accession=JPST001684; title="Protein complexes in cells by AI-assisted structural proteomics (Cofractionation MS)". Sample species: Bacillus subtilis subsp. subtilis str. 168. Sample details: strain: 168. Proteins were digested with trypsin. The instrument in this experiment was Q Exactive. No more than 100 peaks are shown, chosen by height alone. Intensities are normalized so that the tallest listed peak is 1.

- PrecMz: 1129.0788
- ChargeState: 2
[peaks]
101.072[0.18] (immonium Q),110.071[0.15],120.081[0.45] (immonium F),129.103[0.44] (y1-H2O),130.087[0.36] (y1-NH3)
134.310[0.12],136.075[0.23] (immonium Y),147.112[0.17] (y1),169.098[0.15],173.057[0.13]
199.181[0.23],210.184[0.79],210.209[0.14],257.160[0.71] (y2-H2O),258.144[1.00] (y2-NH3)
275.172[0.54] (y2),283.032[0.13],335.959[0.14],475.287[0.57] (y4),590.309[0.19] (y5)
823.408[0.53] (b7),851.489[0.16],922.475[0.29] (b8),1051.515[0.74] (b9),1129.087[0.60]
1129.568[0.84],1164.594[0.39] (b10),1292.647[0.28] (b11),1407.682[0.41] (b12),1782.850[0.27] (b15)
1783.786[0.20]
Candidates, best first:
1. RFVAAYDVEIQDFIDSIQK (99%)
Mods: none
Theoretical neutral mass: 2256.1426 Da
Precursor error: +0.2 ppm
Explained intensity: 67%
Backbone bonds with an ion: 10 of 18
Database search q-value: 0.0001
Source protein: Inositol 2-dehydrogenase/D-chiro-inositol 3-dehydrogenase (iolG, P26935)
Protein positions: 275-293
Taxon: Bacillus subtilis
Residues whose order the peaks leave open: R1-D7, F13-I14, S16-I17